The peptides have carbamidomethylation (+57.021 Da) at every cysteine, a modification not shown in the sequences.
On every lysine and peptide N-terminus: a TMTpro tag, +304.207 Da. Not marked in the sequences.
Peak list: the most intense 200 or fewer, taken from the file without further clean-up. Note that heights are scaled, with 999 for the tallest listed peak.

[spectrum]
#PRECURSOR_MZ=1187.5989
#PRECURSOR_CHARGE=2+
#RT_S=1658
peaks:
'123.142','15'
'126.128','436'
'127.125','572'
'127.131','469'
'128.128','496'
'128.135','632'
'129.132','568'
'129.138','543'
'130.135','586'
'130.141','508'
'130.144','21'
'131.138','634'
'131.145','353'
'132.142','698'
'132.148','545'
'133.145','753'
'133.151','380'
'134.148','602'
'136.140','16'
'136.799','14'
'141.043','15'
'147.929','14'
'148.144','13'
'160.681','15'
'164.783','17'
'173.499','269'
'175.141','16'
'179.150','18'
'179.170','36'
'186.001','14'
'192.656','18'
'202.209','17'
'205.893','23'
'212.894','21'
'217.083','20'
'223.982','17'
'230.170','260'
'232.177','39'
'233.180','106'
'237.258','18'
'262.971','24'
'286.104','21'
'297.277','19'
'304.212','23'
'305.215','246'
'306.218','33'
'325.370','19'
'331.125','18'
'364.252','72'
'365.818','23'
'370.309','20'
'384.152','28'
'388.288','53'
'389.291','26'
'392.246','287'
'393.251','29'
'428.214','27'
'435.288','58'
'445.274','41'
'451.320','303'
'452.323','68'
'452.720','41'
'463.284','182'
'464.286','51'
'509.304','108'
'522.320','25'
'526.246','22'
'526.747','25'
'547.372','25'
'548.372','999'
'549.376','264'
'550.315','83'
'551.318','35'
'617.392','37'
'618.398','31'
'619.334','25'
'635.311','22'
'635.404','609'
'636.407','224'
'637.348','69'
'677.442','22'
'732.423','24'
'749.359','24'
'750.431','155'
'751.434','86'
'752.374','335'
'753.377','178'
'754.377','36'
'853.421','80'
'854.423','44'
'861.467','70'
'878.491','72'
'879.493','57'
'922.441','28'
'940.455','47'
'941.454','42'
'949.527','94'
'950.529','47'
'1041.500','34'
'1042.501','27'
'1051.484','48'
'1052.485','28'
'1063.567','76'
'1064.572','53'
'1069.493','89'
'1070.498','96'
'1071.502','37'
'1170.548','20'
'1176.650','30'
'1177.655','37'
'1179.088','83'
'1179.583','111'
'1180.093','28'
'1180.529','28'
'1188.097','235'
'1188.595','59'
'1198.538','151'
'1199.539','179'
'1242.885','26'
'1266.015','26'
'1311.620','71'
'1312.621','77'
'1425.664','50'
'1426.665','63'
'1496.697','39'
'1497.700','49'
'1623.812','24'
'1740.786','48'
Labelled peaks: 126.128 [tag reporter], 127.125 [tag reporter], 127.131 [tag reporter], 128.128 [tag reporter], 128.135 [tag reporter], 129.132 [tag reporter], 129.138 [tag reporter], 130.135 [tag reporter], 130.141 [tag reporter], 130.144 [tag reporter], 131.138 [tag reporter], 131.145 [tag reporter], 132.142 [tag reporter], 132.148 [tag reporter], 133.145 [tag reporter], 133.151 [tag reporter], 134.148 [tag reporter], 217.083 [int DT], 305.215 [cleaved tag], 306.218 [cleaved tag iso1], 331.125 [int QDS], 364.252 [a1], 392.246 [b1], 393.251 [b1 iso1], 428.214 [int ELNA], 435.288 [a2], 445.274 [b2-H2O], 451.320 [y1], 452.323 [y1 iso1], 463.284 [b2], 464.286 [b2 iso1], 522.320 [a3], 548.372 [y2], 549.376 [y2 iso1], 550.315 [b3], 551.318 [b3 iso1], 617.392 [y3-H2O], 618.398 [y3-H2O iso1], 619.334 [b4-H2O], 635.404 [y3], 636.407 [y3 iso1], 637.348 [b4], 732.423 [y4-H2O], 750.431 [y4], 751.434 [y4 iso1], 752.374 [b5], 753.377 [b5 iso1], 754.377 [b5 iso2], 853.421 [b6], 854.423 [b6 iso1], 861.467 [y5-NH3], 878.491 [y5], 879.493 [y5 iso1], 922.441 [b7-H2O], 940.455 [b7], 941.454 [b7 iso1], 949.527 [y6], 950.529 [y6 iso1], 1041.500 [a8], 1042.501 [a8 iso1], 1051.484 [b8-H2O], 1052.485 [b8-H2O iso1], 1063.567 [y7], 1064.572 [y7 iso1], 1069.493 [b8], 1070.498 [b8 iso1], 1071.502 [b8 iso2], 1170.548 [a9], 1176.650 [y8], 1177.655 [y8 iso1], 1179.088 [prec-NH3++], 1179.583 [prec-NH3++ iso1], 1180.093 [prec-NH3++ iso2], 1180.529 [b9-H2O], 1198.538 [b9], 1199.539 [b9 iso1], 1311.620 [b10], 1312.621 [b10 iso1], 1425.664 [b11], 1426.665 [b11 iso1], 1496.697 [b12], 1497.700 [b12 iso1]
Suggested sequence: SASSDTSEELNAQDSPK
ID confidence: confident, 99%
Modified residues: only the fixed ones
Formula: C85[13C]14H162N22[15N]4O40
Theoretical neutral mass: 2373.1793 Da
Precursor mass error: +1.7 ppm
Explained intensity: 89%
From protein: Na(+)/H(+) exchange regulatory cofactor NHE-RF1 (Nherf1, Q9JJ19)
Residues: 285-301
Observed mass: 2373.183 Da
Stretches of unproven order: none

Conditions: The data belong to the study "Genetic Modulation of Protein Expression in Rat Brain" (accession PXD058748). Origin (species): Rattus norvegicus. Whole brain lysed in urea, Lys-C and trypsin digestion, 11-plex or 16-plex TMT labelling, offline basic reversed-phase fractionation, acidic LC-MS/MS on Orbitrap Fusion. Proteins were cut into peptides with trypsin. MS2 spectra: HCD, acquired on Orbitrap Fusion.